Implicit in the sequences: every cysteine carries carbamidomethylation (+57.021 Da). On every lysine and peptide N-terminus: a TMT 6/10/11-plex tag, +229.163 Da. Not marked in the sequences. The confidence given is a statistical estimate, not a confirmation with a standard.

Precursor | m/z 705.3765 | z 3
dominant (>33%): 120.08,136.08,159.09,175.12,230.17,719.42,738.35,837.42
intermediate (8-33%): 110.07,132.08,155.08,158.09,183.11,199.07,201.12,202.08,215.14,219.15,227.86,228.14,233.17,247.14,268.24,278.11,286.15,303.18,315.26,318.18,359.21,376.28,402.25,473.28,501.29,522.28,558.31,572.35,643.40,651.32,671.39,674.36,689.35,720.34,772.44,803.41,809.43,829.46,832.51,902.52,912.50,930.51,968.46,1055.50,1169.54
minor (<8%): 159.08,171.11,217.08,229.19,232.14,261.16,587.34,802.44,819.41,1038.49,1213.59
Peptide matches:
1. EYESVMSNLIFVAVAGR, 0.99
Modified residues: only the fixed ones; Chemical formula: C92[13C]4H153N22[15N]O28S; Backbone bonds with an ion: 16 of 16; Protein match: Bifunctional phosphoribosylaminoimidazole carboxylase/phosphoribosylaminoimidazole succinocarboxamide synthetase (Paics, Q9I7S8)
Peak labels:
mz,ion
120.08,imm(F)
136.08,imm(Y)
158.09,y1-17
171.11,VA internal
175.12,y1
199.07,ES-18 internal
202.08,SN internal
217.08,ES internal
219.15,FV-28 internal
228.14,NL internal
230.17,intact tag
232.14,y2
233.17,IF-28 internal
247.14,FV internal
261.16,IF internal
286.15,y3-17
303.18,y3
318.18,FVA internal
359.21,b1
402.25,y4
473.28,y5
522.28,b2
572.35,y6
651.32,b3
719.42,y7
720.34,b4-18
738.35,b4
809.43,a5
819.41,b5-18
832.51,y8
837.42,b5
968.46,b6
1055.50,b7
1169.54,b8

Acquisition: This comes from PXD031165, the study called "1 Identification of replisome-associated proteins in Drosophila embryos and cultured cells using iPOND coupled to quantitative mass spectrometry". Origin (species): Drosophila melanogaster. Experimental condition: extract: iPOND streptavidin pull-down of EdU-labelled nascent chromatin; multiplexed conditions: EdU pulse and thymidine chase replicates. The protein sample was treated with trypsin for digestion. MS/MS fragmentation: HCD.